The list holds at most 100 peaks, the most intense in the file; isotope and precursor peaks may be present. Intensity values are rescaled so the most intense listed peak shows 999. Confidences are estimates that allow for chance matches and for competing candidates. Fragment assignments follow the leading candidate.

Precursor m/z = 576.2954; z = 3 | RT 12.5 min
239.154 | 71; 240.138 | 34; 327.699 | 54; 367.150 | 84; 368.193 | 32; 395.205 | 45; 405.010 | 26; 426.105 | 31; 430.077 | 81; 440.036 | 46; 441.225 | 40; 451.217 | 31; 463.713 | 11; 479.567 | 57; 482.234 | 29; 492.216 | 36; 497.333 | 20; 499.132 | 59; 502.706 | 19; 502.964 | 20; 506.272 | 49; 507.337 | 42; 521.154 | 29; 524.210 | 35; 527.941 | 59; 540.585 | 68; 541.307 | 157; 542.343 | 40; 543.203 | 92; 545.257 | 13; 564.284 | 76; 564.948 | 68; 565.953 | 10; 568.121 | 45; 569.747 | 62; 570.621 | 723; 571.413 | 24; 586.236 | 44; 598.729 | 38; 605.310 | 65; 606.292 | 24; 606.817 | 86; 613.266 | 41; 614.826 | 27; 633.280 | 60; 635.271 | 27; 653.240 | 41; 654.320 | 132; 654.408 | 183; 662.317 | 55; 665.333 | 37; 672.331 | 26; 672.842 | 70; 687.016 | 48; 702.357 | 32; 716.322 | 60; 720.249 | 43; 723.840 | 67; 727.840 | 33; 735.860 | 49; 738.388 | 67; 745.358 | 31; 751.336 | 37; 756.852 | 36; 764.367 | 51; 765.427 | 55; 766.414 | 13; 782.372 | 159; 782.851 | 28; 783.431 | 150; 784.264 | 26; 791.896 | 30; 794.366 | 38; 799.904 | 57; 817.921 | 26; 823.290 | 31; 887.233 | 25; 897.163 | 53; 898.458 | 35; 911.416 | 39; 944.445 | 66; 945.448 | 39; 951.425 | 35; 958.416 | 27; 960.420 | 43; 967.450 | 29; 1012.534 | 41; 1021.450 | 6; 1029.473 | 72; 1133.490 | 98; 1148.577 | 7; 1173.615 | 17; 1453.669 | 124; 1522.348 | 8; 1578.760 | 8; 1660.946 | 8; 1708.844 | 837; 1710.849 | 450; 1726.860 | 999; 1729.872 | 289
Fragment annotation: 1726.860 [precursor]; 570.621 [precursor-NH3+++]; 782.372 [b(14)-NH3++]; 541.307 [y(5)]; 783.431 [y(7)]; 1453.669 [y(13)-NH3]; 239.154 [b(2)-H2O]; 944.445 [b(8)]; 605.310 [y(11)-H2O++]; 716.322 [b(6)]; 799.904 [y(14)++]; 662.317 [b(11)++]; 765.427 [y(7)-H2O]; 327.699 [y(6)++]; 506.272 [y(9)++]; 735.860 [y(13)++]; 395.205 [internal HSAV]; 441.225 [y(8)-NH3++]; 945.448 [b(8) isotope]; 898.458 [y(8)]; 240.138 [b(2)-NH3]; 368.193 [b(3)-NH3]; 482.234 [b(4)-H2O]; 766.414 [y(7)-NH3]; 463.713 [b(8)-H2O++]
Peptide: QKQDESLDELHSAVK (confidence 0.99)
Molecular formula: C72H119N21O28
Calculated monoisotopic mass: 1725.8533 Da
Error: +6.4 ppm
Intensity explained: 40%

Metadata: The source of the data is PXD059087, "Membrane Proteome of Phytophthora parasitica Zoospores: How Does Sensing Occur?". The sample was obtained from Phytophthora nicotianae. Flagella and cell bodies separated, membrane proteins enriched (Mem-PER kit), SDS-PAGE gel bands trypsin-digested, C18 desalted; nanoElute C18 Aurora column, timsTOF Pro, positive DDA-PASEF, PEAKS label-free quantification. Conditions of this sample: material: zoospore flagella membrane fraction; time: zoospore stage; medium: V8 liquid medium, then 2% water agar for 7 days, zoospores released in water; extract: membrane-enriched (Mem-PER), SDS-PAGE gel band in-gel tryptic digest. The proteins had been digested by trypsin. Instrument: timsTOF Pro.